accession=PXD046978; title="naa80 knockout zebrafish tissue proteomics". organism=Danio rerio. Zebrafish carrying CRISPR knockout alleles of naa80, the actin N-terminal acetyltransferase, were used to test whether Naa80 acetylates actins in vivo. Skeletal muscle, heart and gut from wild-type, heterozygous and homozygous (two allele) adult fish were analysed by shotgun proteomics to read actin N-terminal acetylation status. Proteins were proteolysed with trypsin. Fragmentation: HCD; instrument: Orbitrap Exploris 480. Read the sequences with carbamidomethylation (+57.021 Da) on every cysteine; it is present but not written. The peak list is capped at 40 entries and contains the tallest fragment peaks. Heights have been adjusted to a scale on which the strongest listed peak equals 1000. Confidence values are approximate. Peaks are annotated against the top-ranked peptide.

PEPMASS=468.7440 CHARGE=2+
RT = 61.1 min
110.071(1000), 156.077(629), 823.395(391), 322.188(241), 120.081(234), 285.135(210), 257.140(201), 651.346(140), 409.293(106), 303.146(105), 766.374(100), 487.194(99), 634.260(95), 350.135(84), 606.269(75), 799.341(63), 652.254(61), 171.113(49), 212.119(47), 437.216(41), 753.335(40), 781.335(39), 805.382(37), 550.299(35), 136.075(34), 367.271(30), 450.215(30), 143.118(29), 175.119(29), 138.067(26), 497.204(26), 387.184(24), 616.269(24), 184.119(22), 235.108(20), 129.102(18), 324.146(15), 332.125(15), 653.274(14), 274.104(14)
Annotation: y1+ +R = 175.119, y2+ +F = 322.188, y3+ +D = 437.216, y4+ +I = 550.299, y5+ +T = 651.346, y6+ +D = 766.374, y7+ +G = 823.395, b2+ +IG = 171.113, b4+ +DT = 387.184, y7-H2O+ = 805.382, a2+ = 143.118, internal GDT = 274.104, imm F = 120.081
Interpretation: IGDTIDFR, 99%
Modifications: none
Molecular formula: C41H65N11O14
Precursor mass error: +2.3 ppm
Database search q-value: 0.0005
Neutral mass: 935.473 Da
Residues the ladder does not order: none